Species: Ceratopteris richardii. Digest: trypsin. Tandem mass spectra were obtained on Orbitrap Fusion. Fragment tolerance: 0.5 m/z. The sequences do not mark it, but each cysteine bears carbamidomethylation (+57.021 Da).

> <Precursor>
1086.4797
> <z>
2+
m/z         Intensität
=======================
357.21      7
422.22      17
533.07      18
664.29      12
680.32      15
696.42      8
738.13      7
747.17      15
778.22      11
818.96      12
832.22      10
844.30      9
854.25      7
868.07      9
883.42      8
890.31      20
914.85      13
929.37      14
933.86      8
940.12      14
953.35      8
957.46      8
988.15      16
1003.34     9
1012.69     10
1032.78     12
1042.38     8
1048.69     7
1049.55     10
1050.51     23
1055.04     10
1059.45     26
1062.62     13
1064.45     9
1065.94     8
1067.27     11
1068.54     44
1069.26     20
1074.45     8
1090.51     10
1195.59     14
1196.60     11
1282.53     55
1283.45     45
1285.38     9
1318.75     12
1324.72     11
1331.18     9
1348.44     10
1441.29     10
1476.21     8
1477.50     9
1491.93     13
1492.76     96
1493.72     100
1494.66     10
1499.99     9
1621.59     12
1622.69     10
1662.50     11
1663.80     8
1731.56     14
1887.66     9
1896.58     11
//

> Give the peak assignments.
422.22 (b(3)) | 680.32 (b(5)) | 738.13 (y(13)-H2O^2) | 747.17 (y(13)^2) | 890.31 (b(7)) | 953.35 (y(8)) | 957.46 (y(16)^2) | 1064.45 (y(9)-H2O) | 1090.51 (b(9)) | 1195.59 (y(10)) | 1196.60 (y(10) 13C) | 1282.53 (y(11)) | 1283.45 (y(11) 13C) | 1492.76 (y(13)) | 1493.72 (y(13) 13C)

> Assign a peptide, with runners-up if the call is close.
* EEYEEPISLEEENASFEK (0.99)

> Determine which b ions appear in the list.
b3, b5, b7 and b9.